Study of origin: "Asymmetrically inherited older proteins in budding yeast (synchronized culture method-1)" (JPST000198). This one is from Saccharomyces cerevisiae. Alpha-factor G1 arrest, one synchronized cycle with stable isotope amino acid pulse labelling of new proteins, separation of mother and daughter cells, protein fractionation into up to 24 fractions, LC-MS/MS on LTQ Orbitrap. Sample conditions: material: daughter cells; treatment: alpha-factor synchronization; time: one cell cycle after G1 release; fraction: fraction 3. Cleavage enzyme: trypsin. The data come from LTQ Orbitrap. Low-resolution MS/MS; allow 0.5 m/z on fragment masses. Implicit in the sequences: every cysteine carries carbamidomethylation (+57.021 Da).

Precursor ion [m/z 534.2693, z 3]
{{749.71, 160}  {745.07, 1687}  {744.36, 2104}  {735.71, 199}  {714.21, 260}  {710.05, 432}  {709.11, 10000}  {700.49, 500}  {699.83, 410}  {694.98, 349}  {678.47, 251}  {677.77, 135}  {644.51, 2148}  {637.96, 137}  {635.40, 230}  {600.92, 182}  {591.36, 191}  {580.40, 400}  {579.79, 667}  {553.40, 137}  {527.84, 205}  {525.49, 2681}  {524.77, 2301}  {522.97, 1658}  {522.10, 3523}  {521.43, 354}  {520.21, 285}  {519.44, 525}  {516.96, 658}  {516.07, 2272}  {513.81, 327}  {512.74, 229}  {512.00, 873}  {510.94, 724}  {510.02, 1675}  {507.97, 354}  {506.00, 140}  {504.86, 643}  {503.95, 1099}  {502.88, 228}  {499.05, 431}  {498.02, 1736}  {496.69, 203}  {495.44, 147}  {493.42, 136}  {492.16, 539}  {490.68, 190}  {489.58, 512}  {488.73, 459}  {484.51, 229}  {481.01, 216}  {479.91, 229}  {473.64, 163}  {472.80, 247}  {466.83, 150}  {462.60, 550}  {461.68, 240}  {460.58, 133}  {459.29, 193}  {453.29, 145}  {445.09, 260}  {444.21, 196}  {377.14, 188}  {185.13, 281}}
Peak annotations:
m/z 185.13: b2
m/z 492.16: y4
m/z 579.79: y10^2
m/z 644.51: y11^2
m/z 709.11: y12^2
m/z 744.36: y13^2
Candidate: IAEENRPLSVDSDR
Estimated probability: 0.99
Also possible: none in contention
Molecular formula: C65H109N21O26 | Intensity explained: 32% | Protein: Anion/proton exchange transporter GEF1 (GEF1, P37020) | Organism: Saccharomyces cerevisiae | Precursor neutral mass: 1599.786 Da